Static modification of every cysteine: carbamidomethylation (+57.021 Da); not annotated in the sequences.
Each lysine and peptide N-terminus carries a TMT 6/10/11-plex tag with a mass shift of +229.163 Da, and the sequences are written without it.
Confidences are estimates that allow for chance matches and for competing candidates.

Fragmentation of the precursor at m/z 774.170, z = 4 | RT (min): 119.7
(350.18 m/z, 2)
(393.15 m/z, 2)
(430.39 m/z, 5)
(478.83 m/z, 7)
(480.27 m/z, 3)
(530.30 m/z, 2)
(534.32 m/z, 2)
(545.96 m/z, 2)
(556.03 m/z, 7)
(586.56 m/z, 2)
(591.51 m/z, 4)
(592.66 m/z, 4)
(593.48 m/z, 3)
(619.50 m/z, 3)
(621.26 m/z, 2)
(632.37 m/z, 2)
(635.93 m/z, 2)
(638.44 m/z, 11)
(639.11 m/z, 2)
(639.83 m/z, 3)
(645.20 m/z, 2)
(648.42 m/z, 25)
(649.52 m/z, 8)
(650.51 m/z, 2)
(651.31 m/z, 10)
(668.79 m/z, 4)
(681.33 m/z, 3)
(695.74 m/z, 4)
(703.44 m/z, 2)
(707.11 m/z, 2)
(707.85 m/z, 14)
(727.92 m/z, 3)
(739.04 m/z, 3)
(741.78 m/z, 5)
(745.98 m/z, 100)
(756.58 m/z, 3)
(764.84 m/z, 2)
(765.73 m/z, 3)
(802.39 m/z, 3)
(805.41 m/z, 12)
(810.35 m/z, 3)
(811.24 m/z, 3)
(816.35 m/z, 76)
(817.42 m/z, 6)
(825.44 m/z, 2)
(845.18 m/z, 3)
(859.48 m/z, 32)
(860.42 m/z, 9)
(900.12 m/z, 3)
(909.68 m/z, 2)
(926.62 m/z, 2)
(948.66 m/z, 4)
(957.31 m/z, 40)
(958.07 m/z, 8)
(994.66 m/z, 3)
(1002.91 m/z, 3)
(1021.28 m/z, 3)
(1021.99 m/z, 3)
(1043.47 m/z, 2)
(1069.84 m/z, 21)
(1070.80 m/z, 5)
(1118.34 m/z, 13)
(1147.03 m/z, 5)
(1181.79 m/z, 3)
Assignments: 957.31: y14++; 638.44: y14+++; 1021.28: y16++ +GA; 1069.84: y17++ +P; 1118.34: y18++ +P; 816.35: y21+++ +PGG; 393.15: b1 +Y; 480.27: b2 +S; 648.42: b4 +PA; 802.39: b6 +PG; 859.48: b7 +G; 707.85: y17-NH3+++ or y17-H2O+++; 745.98: y18+++ or b14-H2O++; 649.52: b4 isotope; 860.42: b7 isotope
Putative IDs: {"YSPAPGGPPGAPTELLQQLEAEEKR": "90%"}
Molecular formula: C132[13C]8H223N33[15N]2O43
Calculated mass: 3092.6548 Da
Protein match: Envoplakin (EVPL, Q92817)
Location: 360-384
Taxon: Homo sapiens
Neutral mass: 3092.651 Da
Order not shown by the fragments: P3-A4, P5-G6, G10-A11, P12-R25

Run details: Taxonomy: Homo sapiens. The sample: fraction: 2. Peptides were produced with trypsin as the protease. Recorded with CID fragmentation (instrument: Orbitrap Fusion Lumos). The fragment scans are low resolution (about ±0.5 m/z).